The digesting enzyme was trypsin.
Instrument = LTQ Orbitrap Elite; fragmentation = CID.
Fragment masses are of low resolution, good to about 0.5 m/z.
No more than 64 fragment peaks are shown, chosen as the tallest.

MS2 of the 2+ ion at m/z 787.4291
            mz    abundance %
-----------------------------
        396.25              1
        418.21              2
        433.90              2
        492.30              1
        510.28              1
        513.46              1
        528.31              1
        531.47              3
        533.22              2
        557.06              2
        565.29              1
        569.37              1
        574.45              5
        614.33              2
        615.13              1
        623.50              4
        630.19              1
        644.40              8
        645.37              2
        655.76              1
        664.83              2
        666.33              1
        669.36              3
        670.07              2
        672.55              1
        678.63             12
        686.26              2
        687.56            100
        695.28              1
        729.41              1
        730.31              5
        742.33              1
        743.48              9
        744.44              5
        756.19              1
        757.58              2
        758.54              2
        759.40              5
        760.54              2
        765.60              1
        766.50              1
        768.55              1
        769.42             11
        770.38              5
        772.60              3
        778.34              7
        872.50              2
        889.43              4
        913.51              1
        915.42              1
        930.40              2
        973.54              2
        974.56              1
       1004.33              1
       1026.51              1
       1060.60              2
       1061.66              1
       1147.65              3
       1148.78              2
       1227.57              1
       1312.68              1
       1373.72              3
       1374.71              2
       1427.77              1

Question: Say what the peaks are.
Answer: 574.45 = y10++, 644.40 = y5, 645.37 = y5 isotope, 678.63 = y12-H2O++, 687.56 = y12++, 759.40 = y6, 760.54 = y6 isotope, 778.34 = precursor-H2O++, 872.50 = y7, 973.54 = y8, 974.56 = y8 isotope, 1060.60 = y9, 1061.66 = y9 isotope, 1147.65 = y10, 1148.78 = y10 isotope, 1373.72 = y12, 1374.71 = y12 isotope

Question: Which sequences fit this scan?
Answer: SLPESSTLDILRDK, probability 0.99

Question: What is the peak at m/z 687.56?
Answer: The signal at m/z 687.56 is annotated y12++: the last 12 residues (PESSTLDILRDK), charge 2+.

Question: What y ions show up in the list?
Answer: y5, y6, y7, y8, y9, y10 and y12.

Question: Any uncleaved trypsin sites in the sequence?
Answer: 1, located after R12.